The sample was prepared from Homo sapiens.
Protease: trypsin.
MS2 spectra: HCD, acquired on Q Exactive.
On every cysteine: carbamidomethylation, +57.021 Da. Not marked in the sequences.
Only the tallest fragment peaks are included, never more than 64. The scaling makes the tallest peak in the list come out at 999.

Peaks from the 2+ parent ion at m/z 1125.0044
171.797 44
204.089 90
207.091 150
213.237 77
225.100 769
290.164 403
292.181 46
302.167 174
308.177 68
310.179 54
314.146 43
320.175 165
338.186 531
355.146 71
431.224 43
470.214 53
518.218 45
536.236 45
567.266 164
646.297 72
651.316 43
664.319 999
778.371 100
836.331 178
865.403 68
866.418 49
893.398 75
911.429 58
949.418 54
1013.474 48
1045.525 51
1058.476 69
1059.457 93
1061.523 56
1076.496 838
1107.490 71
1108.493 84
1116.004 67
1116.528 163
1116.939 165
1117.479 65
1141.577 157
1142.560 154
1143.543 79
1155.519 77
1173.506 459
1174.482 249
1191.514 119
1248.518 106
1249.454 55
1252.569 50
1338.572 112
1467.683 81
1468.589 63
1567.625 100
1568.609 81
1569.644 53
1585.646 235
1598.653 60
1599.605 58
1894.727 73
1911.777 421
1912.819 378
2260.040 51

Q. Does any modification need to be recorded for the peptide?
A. Negative.

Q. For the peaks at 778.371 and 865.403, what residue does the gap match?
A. A difference of 87.032 is observed; it matches serine (S), residue mass 87.032.

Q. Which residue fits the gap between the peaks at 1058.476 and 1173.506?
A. The difference is 115.030, which corresponds to aspartate (D), residue mass 115.027.

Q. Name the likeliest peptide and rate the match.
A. HSIPSEMEFDPNSNPPCYK, 0.99

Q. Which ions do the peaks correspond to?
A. 664.32 y5, 1076.50 y9, 225.10 b2, 338.19 b3, 1173.51 b10, 1911.78 y16, 1174.48 y10-NH3, 1585.65 b14, 320.18 b3-H2O, 567.27 y4, 207.09 b2-H2O, 1191.51 y10, 1338.57 y11, 778.37 y6, 1567.63 b14-H2O, 1059.46 y9-NH3, 1568.61 b14-NH3, 893.40 b8-H2O, 355.15 internal PPC, 1058.48 b9, 865.40 y7, 1116.00 prec-H2O²⁺, 1598.65 y13, 310.18 y2, 470.21 y3, 651.32 b6

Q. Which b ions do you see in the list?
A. b2, b3, b6, b9, b10 and b14.